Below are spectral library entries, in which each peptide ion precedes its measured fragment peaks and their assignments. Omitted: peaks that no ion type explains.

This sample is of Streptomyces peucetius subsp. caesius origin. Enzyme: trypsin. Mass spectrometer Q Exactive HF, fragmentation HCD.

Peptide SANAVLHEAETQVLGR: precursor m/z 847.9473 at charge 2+
158.09, 10% y1-NH3
159.08, 7% b2
175.12, 13% y1
186.09, 12% AN internal
232.14, 12% y2
251.15, 13% LH internal
267.11, 10% HE internal
273.12, 32% b3
285.16, 10% NAV internal
316.16, 13% a4
326.15, 12% b4-H2O
344.16, 78% b4
345.23, 10% y3
380.19, 9% LHE internal
415.23, 12% a5
425.22, 12% b5-H2O
426.20, 13% b5-NH3
443.22, 26% b5
444.30, 7% y4
556.31, 9% b6
570.29, 31% y10++
626.83, 11% y11++
665.37, 7% a7
673.40, 17% y6
693.37, 11% b7
802.44, 14% y7
822.41, 12% b8
839.43, 7% p-NH3++
873.48, 49% y8
984.51, 8% y9-H2O
1002.52, 62% y9
1139.58, 100% y10
1252.67, 80% y11
1351.73, 18% y12
P(correct): 99%

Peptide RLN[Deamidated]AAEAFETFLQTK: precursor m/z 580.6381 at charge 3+
120.08, 100% immonium F
129.10, 13% y1-H2O
130.09, 5% y1-NH3
201.09, 8% AE internal
221.13, 11% TF-CO internal
242.15, 8% LQ internal
248.16, 17% y2
249.12, 15% TF internal
270.19, 6% b2
277.12, 9% FE internal
358.21, 11% y3-H2O
359.19, 12% y3-NH3
376.22, 12% y3
385.22, 40% b3
456.26, 11% b4
489.31, 19% y4
527.30, 19% b5
628.34, 10% a6
636.37, 12% y5
656.34, 41% b6
699.38, 15% a7
727.37, 39% b7
737.42, 19% y6
846.45, 11% a8
848.45, 13% y7-H2O
866.46, 12% y7
874.44, 13% b8
1003.47, 5% b9
1086.52, 5% b10-H2O
P(correct): 99%

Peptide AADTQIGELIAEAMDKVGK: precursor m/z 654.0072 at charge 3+
143.08, 62% b2
204.13, 29% y2
230.11, 42% a3
258.11, 35% b3
300.16, 68% IGE internal
303.20, 21% y3
327.13, 27% DTQ-H2O internal
345.14, 21% DTQ internal
413.24, 24% IGEL internal
431.30, 28% y4
677.37, 29% y6
748.40, 47% y7
877.44, 36% y8
948.48, 100% y9
1061.56, 46% y10
1360.71, 28% y13
P(correct): 99%